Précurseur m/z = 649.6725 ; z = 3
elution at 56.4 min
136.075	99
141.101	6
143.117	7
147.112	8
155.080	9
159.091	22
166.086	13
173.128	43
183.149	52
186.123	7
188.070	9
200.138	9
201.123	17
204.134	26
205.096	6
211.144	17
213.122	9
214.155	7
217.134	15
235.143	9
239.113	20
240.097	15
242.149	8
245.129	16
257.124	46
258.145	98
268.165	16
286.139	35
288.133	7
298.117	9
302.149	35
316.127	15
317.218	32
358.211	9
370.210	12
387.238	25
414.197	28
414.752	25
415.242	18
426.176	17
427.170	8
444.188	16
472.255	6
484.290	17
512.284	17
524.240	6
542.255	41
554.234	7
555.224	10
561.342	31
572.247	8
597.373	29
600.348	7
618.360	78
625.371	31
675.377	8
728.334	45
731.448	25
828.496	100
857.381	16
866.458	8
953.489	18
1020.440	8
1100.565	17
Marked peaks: 136.075 [immonium Y], 147.112 [y1], 155.080 [GP internal], 159.091 [immonium W], 183.149 [PL-CO internal], 186.123 [y2-H2O], 204.134 [y2], 211.144 [PL internal], 214.155 [IQ-CO internal], 217.134 [PF-CO internal], 242.149 [IQ internal], 245.129 [PF internal], 257.124 [QQ internal], 258.145 [a2], 268.165 [PLG internal], 286.139 [b2], 288.133 [WE-CO internal], 298.117 [WE-H2O internal], 302.149 [GPF internal], 316.127 [WE internal], 317.218 [y3], 358.211 [PFL internal], 370.210 [IQQ internal], 414.197 [b3], 414.752 [y8++], 426.176 [QWE-H2O internal], 444.188 [QWE internal], 512.284 [PLGPF internal], 524.240 [b4-H2O], 542.255 [b4], 561.342 [y5], 572.247 [QQWE internal], 618.360 [y6], 625.371 [PLGPFL internal], 728.334 [b5], 731.448 [y7], 828.496 [y8], 857.381 [b6], 1020.440 [b7]
Putative peptide: (cam)-DIQQWEYVPLGPFLGK, moderate, 70%
Measured neutral mass: 1945.996 Da

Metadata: Sample conditions: genotype: wild type. Proteolysis was carried out with trypsin. Fragmentation by HCD.